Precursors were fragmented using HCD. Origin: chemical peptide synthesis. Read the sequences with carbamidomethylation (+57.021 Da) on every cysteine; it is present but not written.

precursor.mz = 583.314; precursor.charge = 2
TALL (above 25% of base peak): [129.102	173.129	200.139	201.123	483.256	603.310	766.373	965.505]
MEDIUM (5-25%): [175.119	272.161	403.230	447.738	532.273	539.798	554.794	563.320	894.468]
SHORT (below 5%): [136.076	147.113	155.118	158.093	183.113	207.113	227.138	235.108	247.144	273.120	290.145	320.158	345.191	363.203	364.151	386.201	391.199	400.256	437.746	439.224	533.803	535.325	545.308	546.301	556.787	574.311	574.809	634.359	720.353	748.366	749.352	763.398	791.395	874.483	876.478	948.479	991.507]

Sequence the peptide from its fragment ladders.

The precursor m/z of 583.314 at charge 2+ translates to a neutral mass of 1164.613 Da.

y-ion ladder, read starting at the C-terminus, from H2O plus a proton (19.018):
y1 175.119: +156.101 = R
y2 290.145: +115.026 = D
y3 403.230: +113.085 = L/I
y4 532.273: +129.043 = E
y5 603.310: +71.037 = A
y6 766.373: +163.063 = Y
y7 894.468: +128.095 = K
y8 965.505: +71.037 = A
Going from the last y ion to the whole peptide (MH+): 200.12 = a gap that fits L/I + S, or T + V (order open)

Stepping through the b ions from the N-terminus, beginning from a proton (1.007):
b2 201.123: +200.116 = a gap that fits L/I + S, or T + V (order open)
b3 272.161: +71.038 = A
b4 400.256: +128.095 = K
b5 563.320: +163.064 = Y
b6 634.359: +71.039 = A
b7 763.398: +129.039 = E
b8 876.478: +113.080 = L/I
b9 991.507: +115.029 = D
What remains between the final b ion and the whole peptide (MH+, less water)? 156.10 = R

So far the sequence reads [gap 200.116]AKYAELDR, with masses in place of the unread parts. L is written for L/I.

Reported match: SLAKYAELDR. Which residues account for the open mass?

SL weighs 200.116, for the gap of 200.116.
Its calculated mass is 1164.614 Da, and the precursor gives 1164.613.

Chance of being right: 99%
Fragment ions: {"136.076": "Y immonium", "158.093": "y(1)-NH3", "173.129": "a(2)", "175.119": "y(1)", "183.113": "b(2)-H2O", "200.139": "AK internal", "201.123": "b(2)", "207.113": "YA-CO internal", "235.108": "YA internal", "272.161": "b(3)", "273.120": "y(2)-NH3", "290.145": "y(2)", "363.203": "AKY internal", "364.151": "YAE internal", "386.201": "y(3)-NH3", "400.256": "b(4)", "403.230": "y(3)", "439.224": "y(7)-NH3++", "447.738": "y(7)++", "483.256": "y(8)++", "532.273": "y(4)", "535.325": "a(5)", "539.798": "y(9)++", "545.308": "b(5)-H2O", "563.320": "b(5)", "574.311": "precursor-H2O++", "574.809": "precursor-H2O++ 13C", "603.310": "y(5)", "634.359": "b(6)", "748.366": "y(6)-H2O", "749.352": "y(6)-NH3", "763.398": "b(7)", "766.373": "y(6)", "876.478": "b(8)", "894.468": "y(7)", "948.479": "y(8)-NH3", "965.505": "y(8)", "991.507": "b(9)"}